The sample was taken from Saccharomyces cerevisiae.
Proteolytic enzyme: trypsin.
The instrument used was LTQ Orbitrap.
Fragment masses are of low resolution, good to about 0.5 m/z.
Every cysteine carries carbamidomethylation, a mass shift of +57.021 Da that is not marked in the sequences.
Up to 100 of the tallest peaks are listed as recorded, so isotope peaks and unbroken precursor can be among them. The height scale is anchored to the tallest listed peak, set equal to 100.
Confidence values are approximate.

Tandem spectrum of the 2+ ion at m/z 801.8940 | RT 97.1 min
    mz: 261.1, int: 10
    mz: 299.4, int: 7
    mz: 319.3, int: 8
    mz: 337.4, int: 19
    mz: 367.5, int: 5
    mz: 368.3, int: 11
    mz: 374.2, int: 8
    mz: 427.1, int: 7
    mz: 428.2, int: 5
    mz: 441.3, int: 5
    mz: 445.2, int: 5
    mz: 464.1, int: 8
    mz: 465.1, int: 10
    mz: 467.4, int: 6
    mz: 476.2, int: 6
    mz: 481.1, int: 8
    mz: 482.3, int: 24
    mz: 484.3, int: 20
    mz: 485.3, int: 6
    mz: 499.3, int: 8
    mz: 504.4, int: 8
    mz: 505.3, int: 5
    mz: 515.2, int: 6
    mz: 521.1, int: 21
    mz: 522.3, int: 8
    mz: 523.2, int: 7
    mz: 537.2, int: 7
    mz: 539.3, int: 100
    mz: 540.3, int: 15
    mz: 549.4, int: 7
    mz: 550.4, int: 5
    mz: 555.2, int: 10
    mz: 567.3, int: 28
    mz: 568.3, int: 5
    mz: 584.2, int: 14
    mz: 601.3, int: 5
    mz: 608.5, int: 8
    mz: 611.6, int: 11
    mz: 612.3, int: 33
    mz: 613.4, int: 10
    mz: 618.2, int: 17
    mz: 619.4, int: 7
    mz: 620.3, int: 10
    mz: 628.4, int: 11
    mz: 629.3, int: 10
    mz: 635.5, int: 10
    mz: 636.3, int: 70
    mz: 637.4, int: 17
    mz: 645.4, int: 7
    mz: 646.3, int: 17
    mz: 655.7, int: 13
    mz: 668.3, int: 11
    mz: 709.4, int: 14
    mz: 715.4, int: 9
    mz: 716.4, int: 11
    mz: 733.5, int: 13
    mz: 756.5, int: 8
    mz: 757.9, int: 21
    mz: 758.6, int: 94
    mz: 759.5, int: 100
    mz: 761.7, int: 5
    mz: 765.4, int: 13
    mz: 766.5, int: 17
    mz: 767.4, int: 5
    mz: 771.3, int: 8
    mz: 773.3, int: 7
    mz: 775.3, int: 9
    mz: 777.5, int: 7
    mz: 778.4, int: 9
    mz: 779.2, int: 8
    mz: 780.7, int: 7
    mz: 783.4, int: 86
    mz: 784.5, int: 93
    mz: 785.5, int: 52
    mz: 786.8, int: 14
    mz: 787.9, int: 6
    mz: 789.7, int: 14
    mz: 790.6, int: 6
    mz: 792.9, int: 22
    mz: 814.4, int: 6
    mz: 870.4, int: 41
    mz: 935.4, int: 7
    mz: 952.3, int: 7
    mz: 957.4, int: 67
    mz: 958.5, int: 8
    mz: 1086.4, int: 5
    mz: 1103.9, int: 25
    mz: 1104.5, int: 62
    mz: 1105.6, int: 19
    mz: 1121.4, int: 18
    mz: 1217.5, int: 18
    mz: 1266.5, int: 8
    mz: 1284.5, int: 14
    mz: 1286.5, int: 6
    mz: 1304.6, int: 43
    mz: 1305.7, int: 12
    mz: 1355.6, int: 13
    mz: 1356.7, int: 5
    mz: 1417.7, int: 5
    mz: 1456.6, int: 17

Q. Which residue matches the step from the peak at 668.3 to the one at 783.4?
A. The gap amounts to 115.1; the matching residue is aspartate (D) at residue mass 115.0.

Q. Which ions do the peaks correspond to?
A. 319.3 -> y3 +ATK, 668.3 -> y5 +WY, 783.4 -> y6 +D, 870.4 -> y7 +S, 957.4 -> y8 +S, 1104.5 -> y9 +F, 1217.5 -> y10 +L, 1304.6 -> y11 +S, 1417.7 -> y12 +L, 709.4 -> y12^2, 499.3 -> b5, 646.3 -> b6 +F, 733.5 -> b7 +S, 935.4 -> b9 +SD, 1121.4 -> b10 +W, 1284.5 -> b11 +Y, 1355.6 -> b12 +A, 1456.6 -> b13 +T, 464.1 -> y4-18, 765.4 -> y6-18, 1086.4 -> y9-18, 1286.5 -> y11-18, 368.3 -> b4-18, 715.4 -> b7-18, 716.4 -> b7-17, 1266.5 -> b11-18, 482.3 -> y4 or b5-17, 792.9 -> parent-18^2, 958.5 -> y8+i, 1105.6 -> y9+i, 1305.7 -> y11+i, 1356.7 -> b12+i

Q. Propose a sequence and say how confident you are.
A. NALSLFSSDWYATK
Assignment confidence: 0.99